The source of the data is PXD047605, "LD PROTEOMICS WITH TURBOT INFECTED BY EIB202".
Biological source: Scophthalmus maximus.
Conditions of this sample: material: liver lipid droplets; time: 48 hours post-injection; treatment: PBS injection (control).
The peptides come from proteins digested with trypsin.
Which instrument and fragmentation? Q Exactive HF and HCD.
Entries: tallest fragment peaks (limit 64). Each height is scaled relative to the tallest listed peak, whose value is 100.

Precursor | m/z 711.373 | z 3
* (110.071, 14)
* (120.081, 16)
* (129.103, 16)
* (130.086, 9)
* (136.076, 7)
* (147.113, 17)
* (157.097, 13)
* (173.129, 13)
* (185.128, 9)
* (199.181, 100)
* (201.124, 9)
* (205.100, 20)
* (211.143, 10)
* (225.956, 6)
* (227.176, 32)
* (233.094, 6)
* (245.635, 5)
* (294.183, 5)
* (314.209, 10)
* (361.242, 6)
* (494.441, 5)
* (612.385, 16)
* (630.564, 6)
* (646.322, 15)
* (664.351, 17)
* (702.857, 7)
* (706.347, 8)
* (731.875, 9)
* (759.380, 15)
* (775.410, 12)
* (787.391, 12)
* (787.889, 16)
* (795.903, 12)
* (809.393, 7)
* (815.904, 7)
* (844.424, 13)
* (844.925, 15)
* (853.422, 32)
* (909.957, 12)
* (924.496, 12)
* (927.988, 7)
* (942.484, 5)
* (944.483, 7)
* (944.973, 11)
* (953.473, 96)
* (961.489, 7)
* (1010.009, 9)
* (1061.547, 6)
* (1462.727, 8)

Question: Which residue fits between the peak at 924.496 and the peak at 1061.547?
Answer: For a gap of 137.051, the match is histidine (H), with residue mass 137.059.

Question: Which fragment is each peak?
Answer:
147.113  y1
361.242  y3
664.351  y6
924.496  y8
1061.547  y9
1462.727  y12
731.875  y12^2
795.903  y13^2
853.422  y14^2
909.957  y15^2
953.473  y16^2
1010.009  y17^2
227.176  b2
314.209  b3
129.103  y1-H2O
130.086  y1-NH3
787.391  y13-NH3^2
844.424  y14-H2O^2
944.483  y16-H2O^2
944.973  y16-NH3^2
199.181  a2
173.129  int(IS-CO)
201.124  int(IS)
110.071  imm H
120.081  imm F
787.889  y13-NH3^2+i
844.925  y14-H2O^2+i

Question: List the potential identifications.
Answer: LISLDQC(cam)LQHFISSETIK - very strong, 99%

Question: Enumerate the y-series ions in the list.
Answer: y1, y3, y6, y8, y9, y12, y13, y14, y15, y16 and y17.

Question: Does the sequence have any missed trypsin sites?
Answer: It has none.